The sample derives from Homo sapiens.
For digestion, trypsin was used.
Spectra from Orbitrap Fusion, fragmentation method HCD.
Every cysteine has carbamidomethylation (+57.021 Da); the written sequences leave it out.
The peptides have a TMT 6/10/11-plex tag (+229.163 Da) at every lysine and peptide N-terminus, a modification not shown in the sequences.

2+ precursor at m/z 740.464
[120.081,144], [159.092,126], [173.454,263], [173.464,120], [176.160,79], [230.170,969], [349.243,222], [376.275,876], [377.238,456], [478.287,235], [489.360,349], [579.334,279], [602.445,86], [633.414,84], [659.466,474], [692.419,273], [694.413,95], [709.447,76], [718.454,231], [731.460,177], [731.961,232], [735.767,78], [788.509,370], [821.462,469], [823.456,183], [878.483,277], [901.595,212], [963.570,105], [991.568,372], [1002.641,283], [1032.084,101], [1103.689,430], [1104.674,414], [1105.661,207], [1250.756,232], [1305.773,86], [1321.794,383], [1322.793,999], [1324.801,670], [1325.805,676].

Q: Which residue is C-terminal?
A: Lysine (K).

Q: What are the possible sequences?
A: FTTLEGLLK
Probability correct: 99%
Could also be: -

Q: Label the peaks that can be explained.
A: 230.17 is whole tag, 376.28 is y(1), 659.47 is y(4), 821.46 is b(5), 377.24 is b(1), 1103.69 is y(8), 991.57 is b(7), 788.51 is y(5), 489.36 is y(2), 1002.64 is y(7), 579.33 is b(3), 878.48 is b(6), 692.42 is b(4), 478.29 is b(2), 731.96 is precursor-18^2 iso1, 349.24 is a(1), 901.60 is y(6), 731.46 is precursor-18^2, 120.08 is imm F, 963.57 is a(7), 602.45 is y(3)